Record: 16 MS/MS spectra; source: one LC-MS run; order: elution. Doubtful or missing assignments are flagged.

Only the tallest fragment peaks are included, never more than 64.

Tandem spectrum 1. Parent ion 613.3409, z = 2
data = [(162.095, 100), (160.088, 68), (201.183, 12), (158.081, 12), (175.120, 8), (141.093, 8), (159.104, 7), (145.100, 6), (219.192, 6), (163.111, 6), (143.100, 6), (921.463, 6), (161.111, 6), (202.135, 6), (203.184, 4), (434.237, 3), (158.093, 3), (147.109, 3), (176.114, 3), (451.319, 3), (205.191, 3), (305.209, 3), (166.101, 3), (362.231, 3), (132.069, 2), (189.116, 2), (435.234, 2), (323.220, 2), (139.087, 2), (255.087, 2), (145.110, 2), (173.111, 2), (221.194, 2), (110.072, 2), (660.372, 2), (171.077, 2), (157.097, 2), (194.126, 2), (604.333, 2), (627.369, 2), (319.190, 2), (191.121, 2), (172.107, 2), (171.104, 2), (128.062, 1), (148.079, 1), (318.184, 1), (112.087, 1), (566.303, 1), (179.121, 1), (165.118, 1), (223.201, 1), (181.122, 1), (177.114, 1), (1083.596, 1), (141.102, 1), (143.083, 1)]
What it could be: no confident match

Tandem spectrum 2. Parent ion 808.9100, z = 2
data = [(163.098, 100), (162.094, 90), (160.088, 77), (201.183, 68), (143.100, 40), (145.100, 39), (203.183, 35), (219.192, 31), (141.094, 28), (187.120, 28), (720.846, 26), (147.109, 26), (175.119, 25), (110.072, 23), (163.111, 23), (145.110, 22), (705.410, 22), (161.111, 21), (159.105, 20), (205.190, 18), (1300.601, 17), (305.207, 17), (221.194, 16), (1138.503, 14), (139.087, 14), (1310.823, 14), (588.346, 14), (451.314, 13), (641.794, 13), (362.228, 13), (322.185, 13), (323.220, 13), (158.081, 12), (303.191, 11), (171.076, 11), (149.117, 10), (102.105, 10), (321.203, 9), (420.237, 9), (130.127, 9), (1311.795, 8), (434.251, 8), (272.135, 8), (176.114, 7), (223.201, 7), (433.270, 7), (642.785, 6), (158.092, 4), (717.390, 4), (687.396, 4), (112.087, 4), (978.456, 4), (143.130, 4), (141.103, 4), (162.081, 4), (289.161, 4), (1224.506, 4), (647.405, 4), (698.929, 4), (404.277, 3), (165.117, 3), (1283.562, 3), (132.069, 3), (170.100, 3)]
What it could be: none found

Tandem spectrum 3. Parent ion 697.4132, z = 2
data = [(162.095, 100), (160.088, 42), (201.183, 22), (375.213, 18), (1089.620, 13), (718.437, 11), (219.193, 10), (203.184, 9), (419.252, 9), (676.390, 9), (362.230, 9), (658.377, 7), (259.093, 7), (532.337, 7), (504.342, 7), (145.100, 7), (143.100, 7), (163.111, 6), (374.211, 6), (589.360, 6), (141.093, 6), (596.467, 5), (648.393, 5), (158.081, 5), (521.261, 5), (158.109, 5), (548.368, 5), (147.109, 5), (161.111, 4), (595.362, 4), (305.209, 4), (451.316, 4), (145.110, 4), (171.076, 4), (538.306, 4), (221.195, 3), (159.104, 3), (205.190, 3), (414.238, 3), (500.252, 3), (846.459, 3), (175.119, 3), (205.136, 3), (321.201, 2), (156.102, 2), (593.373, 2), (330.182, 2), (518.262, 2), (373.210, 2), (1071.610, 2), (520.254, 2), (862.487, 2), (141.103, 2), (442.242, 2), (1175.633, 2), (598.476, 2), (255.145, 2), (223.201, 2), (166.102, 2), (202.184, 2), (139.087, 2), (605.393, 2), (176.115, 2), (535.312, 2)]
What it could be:
1. [iTRAQ8plex]-GGLGFRGGRGR	low
2. [iTRAQ8plex]-GPVGSSGPK[iTRAQ8plex]	very low
The fragments do not clearly separate these candidates.
Explained peaks under the best match: 175.119 = y1, 305.209 = whole tag, 362.230 = b1, 419.252 = b2, 504.342 = a3, 532.337 = b3, 589.360 = b4, 658.377 = y6, 862.487 = y8

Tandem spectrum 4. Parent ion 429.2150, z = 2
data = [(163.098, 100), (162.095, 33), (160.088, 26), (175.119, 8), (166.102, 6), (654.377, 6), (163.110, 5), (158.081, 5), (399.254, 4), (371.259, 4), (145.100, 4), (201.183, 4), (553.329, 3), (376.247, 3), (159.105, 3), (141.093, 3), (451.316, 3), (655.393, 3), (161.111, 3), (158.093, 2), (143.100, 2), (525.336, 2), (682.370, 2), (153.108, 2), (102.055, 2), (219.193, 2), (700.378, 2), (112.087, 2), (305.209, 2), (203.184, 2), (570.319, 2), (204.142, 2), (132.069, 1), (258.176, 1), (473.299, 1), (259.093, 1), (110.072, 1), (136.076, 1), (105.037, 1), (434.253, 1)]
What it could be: none found

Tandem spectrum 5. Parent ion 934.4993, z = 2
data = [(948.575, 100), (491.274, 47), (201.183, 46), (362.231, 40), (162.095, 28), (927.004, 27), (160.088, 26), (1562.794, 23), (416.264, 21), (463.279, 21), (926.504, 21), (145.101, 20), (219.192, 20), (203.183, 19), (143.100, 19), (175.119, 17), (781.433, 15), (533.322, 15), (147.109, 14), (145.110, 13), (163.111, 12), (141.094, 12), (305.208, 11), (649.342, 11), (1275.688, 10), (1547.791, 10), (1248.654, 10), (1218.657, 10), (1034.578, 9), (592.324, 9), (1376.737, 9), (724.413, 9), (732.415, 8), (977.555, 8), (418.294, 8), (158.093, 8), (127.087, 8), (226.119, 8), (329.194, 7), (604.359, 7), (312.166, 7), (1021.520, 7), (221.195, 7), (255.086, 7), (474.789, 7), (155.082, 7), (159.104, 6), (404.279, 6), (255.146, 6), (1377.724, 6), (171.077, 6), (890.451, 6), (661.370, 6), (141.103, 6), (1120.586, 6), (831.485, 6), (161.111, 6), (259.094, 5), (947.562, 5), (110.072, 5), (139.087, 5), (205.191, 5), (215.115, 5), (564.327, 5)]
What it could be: no reliable match
Several fragments fit a peptide of similar m/z: [iTRAQ8plex]-GETGPSGPVGPAGAVGPR/2 at m/z 934.00, with 175.119 = y1, 329.194 = y3, 491.274 = b2, 592.324 = b3, 649.342 = b4, 724.413 = y8, 781.433 = y9, 890.451 = b7, 977.555 = y11, 1034.578 = y12, 1218.657 = y14, 1275.688 = y15, 1376.737 = y16

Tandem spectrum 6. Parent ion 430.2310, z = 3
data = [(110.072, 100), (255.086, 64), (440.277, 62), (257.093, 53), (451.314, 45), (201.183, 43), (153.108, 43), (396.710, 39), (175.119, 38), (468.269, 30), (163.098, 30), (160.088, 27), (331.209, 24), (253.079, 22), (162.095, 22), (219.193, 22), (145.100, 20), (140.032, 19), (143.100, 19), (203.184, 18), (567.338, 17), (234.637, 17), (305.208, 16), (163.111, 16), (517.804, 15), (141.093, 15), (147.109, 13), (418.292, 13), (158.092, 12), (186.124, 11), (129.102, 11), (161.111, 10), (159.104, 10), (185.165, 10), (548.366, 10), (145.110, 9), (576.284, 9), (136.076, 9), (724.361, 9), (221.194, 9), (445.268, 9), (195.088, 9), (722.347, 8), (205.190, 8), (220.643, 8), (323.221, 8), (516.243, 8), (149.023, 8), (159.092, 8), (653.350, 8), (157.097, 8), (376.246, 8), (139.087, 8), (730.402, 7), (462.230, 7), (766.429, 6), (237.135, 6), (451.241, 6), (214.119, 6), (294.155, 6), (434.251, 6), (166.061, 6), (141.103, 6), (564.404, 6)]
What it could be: none found

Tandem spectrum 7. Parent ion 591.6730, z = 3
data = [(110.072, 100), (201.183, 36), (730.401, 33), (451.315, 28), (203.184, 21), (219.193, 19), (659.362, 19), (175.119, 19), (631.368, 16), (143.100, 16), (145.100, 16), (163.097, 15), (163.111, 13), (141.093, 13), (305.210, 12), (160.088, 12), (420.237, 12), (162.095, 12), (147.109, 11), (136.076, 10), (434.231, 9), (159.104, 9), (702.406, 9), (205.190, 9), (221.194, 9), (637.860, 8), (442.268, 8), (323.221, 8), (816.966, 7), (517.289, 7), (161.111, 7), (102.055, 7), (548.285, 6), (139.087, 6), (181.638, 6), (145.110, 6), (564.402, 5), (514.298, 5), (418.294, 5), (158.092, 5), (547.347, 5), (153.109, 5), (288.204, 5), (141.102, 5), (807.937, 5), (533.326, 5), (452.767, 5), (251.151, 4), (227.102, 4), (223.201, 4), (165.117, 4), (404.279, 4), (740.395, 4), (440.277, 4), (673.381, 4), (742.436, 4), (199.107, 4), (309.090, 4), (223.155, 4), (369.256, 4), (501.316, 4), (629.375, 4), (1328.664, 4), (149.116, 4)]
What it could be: unassigned

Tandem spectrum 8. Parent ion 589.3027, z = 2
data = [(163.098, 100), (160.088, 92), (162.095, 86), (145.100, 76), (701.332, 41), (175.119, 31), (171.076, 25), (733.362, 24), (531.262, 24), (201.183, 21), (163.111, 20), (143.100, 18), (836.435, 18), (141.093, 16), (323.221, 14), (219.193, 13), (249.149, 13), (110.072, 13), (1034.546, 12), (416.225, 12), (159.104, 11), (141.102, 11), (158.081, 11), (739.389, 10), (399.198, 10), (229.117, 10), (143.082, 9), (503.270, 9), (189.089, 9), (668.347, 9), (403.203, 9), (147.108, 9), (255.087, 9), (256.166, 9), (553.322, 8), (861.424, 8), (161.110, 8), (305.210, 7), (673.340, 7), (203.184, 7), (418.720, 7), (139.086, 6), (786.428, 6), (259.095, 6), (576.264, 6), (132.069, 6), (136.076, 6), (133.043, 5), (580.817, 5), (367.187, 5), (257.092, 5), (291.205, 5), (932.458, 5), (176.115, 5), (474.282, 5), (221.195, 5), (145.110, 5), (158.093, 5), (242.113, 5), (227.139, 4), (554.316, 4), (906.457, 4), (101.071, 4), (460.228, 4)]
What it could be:
1. [Acetyl]-ALDPADQHLR	moderate
Explained peaks: 101.071 = Q immonium, 110.072 = H immonium, 158.093 = y1-NH3, 175.119 = y1, 227.139 = b2, 418.720 = y7(2+), 553.322 = y4, 668.347 = y5, 739.389 = y6, 836.435 = y7

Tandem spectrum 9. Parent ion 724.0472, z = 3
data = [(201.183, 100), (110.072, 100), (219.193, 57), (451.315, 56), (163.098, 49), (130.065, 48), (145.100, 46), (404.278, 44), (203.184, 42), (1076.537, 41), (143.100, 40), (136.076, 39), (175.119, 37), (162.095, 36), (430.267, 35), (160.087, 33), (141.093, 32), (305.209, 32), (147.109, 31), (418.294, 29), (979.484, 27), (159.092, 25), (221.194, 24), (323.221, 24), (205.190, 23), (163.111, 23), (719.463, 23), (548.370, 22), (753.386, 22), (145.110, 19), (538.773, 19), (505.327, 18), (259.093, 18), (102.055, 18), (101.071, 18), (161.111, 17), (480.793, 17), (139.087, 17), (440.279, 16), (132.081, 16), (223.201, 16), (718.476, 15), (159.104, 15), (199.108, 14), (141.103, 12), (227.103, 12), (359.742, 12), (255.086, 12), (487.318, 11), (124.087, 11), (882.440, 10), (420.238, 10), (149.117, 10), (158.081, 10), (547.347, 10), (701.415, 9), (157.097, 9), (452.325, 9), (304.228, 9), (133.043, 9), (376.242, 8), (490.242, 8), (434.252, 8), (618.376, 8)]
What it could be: none found

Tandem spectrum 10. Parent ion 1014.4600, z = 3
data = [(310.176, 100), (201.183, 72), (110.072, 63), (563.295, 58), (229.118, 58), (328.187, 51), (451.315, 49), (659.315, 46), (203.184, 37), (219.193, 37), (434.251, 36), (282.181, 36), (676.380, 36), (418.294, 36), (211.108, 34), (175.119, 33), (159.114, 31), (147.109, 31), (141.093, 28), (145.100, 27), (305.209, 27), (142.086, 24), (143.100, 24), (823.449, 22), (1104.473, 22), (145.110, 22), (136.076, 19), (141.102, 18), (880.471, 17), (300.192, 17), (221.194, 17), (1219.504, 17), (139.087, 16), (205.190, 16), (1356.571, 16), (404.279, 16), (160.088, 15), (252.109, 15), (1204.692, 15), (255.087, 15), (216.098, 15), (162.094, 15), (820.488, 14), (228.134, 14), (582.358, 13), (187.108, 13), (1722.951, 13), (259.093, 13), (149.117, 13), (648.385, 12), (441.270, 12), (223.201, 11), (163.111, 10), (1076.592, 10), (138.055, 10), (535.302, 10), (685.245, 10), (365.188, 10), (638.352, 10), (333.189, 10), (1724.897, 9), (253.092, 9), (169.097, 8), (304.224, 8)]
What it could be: no confident match

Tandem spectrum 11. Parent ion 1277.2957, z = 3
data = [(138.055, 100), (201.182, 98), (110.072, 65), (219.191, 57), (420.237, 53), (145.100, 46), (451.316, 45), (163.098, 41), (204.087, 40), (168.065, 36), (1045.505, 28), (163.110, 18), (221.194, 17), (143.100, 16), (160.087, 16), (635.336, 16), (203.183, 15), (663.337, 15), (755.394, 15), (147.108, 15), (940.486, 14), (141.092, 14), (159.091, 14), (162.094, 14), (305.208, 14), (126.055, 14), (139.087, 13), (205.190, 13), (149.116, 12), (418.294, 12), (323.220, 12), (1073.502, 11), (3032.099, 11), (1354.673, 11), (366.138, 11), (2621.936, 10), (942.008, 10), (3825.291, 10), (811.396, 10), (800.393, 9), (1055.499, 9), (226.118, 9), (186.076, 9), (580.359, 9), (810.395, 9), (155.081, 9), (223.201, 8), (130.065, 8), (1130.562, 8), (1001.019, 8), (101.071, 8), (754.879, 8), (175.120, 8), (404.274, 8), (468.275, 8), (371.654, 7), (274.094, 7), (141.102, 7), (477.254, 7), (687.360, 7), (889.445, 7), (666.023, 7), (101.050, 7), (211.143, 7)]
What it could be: unidentified

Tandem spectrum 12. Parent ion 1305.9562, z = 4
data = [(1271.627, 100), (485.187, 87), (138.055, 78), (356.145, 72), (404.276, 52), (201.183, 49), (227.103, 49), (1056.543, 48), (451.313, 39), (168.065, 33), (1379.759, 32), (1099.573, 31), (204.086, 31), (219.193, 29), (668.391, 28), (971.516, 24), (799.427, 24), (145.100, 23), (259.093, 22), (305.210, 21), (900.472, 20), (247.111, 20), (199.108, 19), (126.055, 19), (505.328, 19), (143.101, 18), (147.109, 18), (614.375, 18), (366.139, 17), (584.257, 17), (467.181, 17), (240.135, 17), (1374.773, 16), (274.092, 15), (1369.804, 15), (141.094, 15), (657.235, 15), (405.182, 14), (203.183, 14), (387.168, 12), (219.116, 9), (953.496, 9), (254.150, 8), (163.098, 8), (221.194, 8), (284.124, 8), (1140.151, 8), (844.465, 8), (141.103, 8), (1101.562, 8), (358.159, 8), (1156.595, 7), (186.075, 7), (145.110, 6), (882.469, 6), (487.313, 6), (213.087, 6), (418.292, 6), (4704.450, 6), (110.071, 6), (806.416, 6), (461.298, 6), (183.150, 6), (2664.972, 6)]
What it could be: not identified

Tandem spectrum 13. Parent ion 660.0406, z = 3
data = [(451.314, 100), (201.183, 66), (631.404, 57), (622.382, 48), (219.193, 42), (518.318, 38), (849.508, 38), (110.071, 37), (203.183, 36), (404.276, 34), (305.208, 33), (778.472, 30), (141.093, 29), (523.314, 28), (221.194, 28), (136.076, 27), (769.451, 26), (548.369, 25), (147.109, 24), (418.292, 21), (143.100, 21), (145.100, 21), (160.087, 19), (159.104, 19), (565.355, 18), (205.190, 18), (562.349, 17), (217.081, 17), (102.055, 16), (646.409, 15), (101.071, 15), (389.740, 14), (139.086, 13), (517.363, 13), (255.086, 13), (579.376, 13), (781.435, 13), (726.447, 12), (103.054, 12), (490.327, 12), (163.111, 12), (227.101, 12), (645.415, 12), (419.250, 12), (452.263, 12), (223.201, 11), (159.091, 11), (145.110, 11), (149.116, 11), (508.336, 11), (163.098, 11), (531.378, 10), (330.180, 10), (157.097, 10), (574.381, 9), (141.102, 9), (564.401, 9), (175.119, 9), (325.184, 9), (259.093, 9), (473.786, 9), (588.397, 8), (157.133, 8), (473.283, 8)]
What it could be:
1. [iTRAQ8plex]-FAVFLSEVSENK[iTRAQ8plex]	moderate
Explained peaks: 102.055 = E immonium, 305.208 = whole tag, 451.314 = y1, 523.314 = b2, 565.355 = y2, 622.382 = b3, 769.451 = b4, 781.435 = y4
Probably co-isolated: [iTRAQ8plex]-GGVLFAITDAFQK[iTRAQ8plex]/3 at m/z 659.05, with 419.250 = b2, 518.318 = b3, 579.376 = y2, 631.404 = b4, 778.472 = b5, 849.508 = b6

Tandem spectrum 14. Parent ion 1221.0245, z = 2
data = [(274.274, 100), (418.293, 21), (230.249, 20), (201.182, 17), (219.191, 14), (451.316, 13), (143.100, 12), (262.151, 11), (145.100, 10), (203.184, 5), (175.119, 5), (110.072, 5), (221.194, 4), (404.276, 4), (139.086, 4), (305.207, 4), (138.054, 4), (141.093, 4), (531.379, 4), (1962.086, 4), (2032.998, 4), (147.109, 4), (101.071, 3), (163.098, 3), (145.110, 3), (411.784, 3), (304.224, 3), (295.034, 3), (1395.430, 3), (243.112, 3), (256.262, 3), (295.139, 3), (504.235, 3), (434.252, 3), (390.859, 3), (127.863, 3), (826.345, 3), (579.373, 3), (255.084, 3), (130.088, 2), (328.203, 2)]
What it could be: none found

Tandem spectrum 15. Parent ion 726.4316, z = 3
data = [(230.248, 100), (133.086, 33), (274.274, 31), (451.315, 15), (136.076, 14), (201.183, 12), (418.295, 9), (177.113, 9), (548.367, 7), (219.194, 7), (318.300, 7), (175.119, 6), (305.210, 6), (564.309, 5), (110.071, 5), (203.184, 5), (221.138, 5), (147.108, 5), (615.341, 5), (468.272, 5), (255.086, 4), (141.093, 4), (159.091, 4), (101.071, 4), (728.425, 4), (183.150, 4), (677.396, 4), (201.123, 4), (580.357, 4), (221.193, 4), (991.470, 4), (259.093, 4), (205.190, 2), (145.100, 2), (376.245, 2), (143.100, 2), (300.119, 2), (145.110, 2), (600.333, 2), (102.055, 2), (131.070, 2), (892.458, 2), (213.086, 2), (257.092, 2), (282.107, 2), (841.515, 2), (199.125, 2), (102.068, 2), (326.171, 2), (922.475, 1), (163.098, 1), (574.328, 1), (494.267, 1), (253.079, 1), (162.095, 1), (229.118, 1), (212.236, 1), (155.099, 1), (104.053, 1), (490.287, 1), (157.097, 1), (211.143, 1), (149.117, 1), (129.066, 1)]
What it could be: not identified

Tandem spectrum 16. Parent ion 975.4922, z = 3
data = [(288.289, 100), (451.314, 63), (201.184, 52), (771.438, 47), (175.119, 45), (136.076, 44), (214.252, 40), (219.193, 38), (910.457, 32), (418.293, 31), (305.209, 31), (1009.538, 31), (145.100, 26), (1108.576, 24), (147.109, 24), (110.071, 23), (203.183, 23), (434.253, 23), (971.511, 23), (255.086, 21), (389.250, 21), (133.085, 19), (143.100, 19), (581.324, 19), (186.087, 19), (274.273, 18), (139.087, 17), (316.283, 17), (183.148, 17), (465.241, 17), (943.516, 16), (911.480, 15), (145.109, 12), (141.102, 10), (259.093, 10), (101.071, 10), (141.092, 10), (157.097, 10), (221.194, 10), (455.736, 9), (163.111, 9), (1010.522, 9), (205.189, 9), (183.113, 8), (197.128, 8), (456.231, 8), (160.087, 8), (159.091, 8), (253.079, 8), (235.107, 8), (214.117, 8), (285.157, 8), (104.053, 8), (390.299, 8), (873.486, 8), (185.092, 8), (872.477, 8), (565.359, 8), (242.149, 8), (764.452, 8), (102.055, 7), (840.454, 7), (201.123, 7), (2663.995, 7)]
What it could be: no reliable match

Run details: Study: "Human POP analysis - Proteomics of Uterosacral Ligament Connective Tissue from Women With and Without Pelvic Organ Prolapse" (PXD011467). Biological source: Homo sapiens. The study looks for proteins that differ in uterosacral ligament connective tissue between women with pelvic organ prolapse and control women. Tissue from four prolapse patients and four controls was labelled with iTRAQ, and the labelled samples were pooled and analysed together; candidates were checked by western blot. Sample details: material: uterosacral ligament connective tissue. Digestion of the proteins employed trypsin. The spectra were recorded on Q Exactive.